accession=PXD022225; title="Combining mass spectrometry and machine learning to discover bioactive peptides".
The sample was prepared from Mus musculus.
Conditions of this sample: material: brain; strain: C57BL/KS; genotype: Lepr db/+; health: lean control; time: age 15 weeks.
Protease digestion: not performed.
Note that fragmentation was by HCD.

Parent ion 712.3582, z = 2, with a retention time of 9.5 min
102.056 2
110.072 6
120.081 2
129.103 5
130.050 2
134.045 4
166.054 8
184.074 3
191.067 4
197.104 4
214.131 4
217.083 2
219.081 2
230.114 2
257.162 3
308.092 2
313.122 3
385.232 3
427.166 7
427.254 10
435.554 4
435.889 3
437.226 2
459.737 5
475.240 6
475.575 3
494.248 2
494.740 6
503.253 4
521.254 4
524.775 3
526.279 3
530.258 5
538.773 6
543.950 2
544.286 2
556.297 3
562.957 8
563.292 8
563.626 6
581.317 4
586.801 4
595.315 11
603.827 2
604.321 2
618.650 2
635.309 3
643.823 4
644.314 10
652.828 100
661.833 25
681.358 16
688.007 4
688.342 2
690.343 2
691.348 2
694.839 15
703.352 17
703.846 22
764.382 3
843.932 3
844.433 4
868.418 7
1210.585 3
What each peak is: 868.418 is y9, 1210.585 is y12, 214.131 is b2, 427.254 is b4, 556.297 is b5, 459.737 is b9^2, 503.253 is b10^2, 538.773 is b11^2, 595.315 is b12^2, 652.828 is b13^2, 102.056 is y1-H2O, 217.083 is y2-H2O, 197.104 is b2-NH3, 764.382 is b8-NH3, 494.248 is b10-H2O^2, 494.740 is b10-NH3^2, 530.258 is b11-NH3^2, 586.801 is b12-NH3^2, 643.823 is b13-H2O^2, 644.314 is b13-NH3^2, 703.352 is parent-H2O^2, 703.846 is parent-NH3^2, 110.072 is H immonium
Candidate peptides:
- GRGREPGAHSALDT (99%)
Elemental formula: C57H94N22O21 | Monoisotopic mass: 1422.6964 Da | Matched intensity: 55% | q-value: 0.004 | Source protein: Secretogranin-1 (Chgb, P16014) | Residues: 419-432 | Order not shown by the fragments: G1-R2, G3-R4, P6-H9